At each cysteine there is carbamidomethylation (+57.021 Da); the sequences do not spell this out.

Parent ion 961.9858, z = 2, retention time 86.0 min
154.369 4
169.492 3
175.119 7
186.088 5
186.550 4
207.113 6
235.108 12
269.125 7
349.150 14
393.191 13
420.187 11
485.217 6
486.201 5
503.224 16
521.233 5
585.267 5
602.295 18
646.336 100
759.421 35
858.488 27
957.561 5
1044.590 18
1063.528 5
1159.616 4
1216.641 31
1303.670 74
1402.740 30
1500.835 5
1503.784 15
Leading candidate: SFNATVSGDSVVLPGVMSR - almost certain
Modified residues: none; Molecular formula: C82H135N23O28S; Monoisotopic mass: 1921.9568 Da; Error: +0.1 ppm; Cleavages seen: 14 of 18; Source protein: inorganic diphosphatase (Pden_3659, A1B882); Residues the ladder does not order: S1-F2, P14-V16, M17-S18
Peaks accounted for: y1 175.119, int. NA 186.088, a2 207.113, b2 235.108, b3 349.150, y3 393.191, b4 420.187, b5-H2O 503.224, b5 521.233, b6-H2O 602.295, y6 646.336, y7 759.421, y8 858.488, y9 957.561, y10 1044.590, y11 1159.616, y12 1216.641, y13 1303.670, y14 1402.740, y15 1503.784

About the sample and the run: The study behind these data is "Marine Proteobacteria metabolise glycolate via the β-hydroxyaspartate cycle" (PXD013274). Sample organism: Paracoccus denitrificans PD1222. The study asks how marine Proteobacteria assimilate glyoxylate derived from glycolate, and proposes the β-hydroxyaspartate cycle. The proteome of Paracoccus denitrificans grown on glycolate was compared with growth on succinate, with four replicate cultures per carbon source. Recorded for this sample: strain: PD1222; material: cells; time: mid-exponential phase; extract: SDS lysate, tryptic peptides (SP3). The digestion used trypsin. Acquisition was done on Q Exactive.